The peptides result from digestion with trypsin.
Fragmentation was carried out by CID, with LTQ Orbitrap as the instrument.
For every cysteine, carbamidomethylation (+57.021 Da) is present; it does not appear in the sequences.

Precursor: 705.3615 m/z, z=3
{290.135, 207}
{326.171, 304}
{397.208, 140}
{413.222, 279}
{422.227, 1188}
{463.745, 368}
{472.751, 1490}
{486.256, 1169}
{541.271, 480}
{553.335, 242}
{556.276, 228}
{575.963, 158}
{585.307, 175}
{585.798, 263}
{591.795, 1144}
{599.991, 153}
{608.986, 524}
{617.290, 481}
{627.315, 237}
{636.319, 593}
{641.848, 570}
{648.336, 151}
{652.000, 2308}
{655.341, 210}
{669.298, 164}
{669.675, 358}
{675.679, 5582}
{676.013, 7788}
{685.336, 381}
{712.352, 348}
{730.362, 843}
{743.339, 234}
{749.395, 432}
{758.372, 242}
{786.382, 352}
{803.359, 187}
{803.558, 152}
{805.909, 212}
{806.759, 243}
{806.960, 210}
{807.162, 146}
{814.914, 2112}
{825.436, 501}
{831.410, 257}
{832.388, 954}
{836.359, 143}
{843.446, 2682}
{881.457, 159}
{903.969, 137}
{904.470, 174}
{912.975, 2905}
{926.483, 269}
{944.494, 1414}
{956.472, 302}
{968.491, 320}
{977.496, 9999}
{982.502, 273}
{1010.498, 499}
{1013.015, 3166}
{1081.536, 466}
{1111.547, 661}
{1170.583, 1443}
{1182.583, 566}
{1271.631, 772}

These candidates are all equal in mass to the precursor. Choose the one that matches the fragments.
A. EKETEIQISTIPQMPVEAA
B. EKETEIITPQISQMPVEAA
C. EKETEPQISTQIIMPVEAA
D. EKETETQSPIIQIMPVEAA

(B)
Matches (b and y ions) = 9 for A, 17 for B, 10 for C and 8 for D.

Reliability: secure, 99%
Explained peaks:
977.496  b17++
1013.015  b18++
912.975  b16++
843.446  b7
814.914  b14++
472.751  b8++
1170.583  y11
944.494  b8
422.227  b7++
486.256  y5
832.388  y8
730.362  b6
1271.631  y12
641.848  b11++
825.436  b7-H2O
749.395  b13++
685.336  internal-PQISQM
463.745  b8-H2O++
712.352  b6-H2O
968.491  b17-H2O++
326.171  internal-PVE
413.222  b7-H2O++
926.483  b8-H2O
805.909  b14-H2O++
290.135  y3
585.307  b10++
904.470  b16-NH3++
397.208  internal-PVEA
903.969  b16-H2O++